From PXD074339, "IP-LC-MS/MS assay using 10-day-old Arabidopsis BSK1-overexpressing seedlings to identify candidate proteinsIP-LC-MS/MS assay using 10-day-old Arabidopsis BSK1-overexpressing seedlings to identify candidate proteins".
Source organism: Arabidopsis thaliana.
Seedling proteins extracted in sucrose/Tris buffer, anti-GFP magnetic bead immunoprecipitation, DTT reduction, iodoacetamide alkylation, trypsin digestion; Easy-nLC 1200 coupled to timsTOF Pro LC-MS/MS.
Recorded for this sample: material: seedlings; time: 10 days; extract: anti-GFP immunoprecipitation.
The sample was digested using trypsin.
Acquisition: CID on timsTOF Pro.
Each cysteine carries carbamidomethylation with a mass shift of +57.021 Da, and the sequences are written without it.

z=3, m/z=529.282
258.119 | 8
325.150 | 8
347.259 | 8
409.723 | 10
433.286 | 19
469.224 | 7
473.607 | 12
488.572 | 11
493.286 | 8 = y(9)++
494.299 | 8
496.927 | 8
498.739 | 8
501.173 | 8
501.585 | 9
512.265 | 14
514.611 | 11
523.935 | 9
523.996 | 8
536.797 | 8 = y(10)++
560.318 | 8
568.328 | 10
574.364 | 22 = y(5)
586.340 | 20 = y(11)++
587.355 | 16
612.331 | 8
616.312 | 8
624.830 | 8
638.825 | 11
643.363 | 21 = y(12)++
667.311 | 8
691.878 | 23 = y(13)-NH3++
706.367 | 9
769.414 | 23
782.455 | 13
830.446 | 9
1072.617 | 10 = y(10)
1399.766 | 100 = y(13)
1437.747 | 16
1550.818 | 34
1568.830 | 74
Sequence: WNNVSGPEKIDAKK (prob. 0.90)
Modifications: none
Molecular formula: C70H112N20O22
Monoisotopic mass: 1584.8260 Da
Intensity explained: 34%
Bond coverage: 6 of 13